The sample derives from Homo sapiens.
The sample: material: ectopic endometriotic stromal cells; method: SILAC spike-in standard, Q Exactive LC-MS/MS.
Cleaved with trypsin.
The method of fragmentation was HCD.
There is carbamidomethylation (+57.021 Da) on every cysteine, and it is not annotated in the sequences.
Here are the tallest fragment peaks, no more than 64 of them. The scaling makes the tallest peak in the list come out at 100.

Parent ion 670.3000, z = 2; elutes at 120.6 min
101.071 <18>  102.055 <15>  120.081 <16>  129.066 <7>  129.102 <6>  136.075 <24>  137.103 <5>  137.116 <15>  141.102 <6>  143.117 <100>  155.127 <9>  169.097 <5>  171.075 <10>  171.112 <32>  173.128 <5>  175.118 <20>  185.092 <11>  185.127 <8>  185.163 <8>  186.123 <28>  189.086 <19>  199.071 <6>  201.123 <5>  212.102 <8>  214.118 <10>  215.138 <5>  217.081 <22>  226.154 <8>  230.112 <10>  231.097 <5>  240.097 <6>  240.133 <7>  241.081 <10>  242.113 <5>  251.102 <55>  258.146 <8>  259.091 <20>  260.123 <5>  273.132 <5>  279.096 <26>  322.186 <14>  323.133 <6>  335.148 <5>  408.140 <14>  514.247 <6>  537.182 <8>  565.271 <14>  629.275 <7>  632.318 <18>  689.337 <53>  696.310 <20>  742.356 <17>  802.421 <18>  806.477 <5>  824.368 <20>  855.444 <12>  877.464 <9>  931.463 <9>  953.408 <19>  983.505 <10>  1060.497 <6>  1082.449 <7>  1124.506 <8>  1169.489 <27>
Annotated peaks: 175.118 [y1 +R] | 322.186 [y2 +F] | 565.271 [y4 +NE] | 696.310 [y5 +M] | 824.368 [y6 +Q] | 953.408 [y7 +E] | 1082.449 [y8 +Q(deam)] | 1169.489 [y9 +S] | 171.112 [b2 +GI] | 258.146 [b3 +S] | 240.133 [b3-H2O] | 143.117 [a2] | 101.071 [immonium Q] | 102.055 [immonium E] | 120.081 [immonium F]
Possible identities:
  GISQ(deam)EQMNEFR (very strong, 99%)
Mods: deamidation on Q4; Molecular formula: C55H86N16O21S; Explained intensity: 36%; Bonds covered: 8 of 10; Protein: Alpha-actinin-1 (ACTN1, P12814); Measured neutral mass: 1338.585 Da